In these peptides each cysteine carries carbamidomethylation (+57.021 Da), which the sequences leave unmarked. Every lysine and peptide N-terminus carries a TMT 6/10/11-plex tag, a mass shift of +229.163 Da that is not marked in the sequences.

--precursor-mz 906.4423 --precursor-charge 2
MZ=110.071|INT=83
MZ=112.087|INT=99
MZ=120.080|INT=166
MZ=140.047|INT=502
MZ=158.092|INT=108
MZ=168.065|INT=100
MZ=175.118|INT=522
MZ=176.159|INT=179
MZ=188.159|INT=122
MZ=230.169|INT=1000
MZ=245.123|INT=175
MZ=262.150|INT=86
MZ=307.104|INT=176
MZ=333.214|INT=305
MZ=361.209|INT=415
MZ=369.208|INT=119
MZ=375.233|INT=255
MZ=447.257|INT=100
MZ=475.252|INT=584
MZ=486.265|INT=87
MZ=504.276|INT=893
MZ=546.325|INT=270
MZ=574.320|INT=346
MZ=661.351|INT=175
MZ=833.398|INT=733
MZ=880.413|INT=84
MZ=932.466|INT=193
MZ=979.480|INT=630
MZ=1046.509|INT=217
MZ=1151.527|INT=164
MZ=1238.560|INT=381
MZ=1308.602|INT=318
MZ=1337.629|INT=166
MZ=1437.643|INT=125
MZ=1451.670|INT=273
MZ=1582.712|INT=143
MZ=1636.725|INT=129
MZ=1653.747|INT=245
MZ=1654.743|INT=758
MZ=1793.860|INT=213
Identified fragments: y_1 +R 175.118; y_2 +S 262.150; y_3 +L 375.233; y_4 +E 504.276; y_7 +NFD 880.413; y_8 +V 979.480; y_10 +GD 1151.527; y_11 +S 1238.560; y_12 +V 1337.629; y_13 +N 1451.670; b_1 +M 361.209; b_2 +N 475.252; b_3 +V 574.320; b_4 +S 661.351; b_6 +GD 833.398; b_7 +V 932.466; b_8 +N 1046.509; b_10 +FD 1308.602; b_11 +E 1437.643; y_1-NH3 158.092; y_2-NH3 245.123; y_4-H2O 486.265; a_1 333.214; a_2 447.257; a_3 546.325; imm. R-NH3 112.087; imm. F 120.080; tag ion 230.169
First choice: MNVSGDVNFDELSR
Estimated confidence: 99%
Mods: only the fixed ones
Theoretical neutral mass: 1810.8723 Da
Precursor mass error: -1.2 ppm
Matched intensity: 76%
Bond coverage: 11 of 13
Protein: AAA+ ATPase domain-containing protein (NEMVEDRAFT_v1g244951, A7SFP4)
Protein positions: 362-375

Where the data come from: Sample species: Nematostella vectensis. Sample details: material: decellularized mesoglea (extracellular matrix). Proteolysis was carried out with trypsin. Instrument | Q Exactive.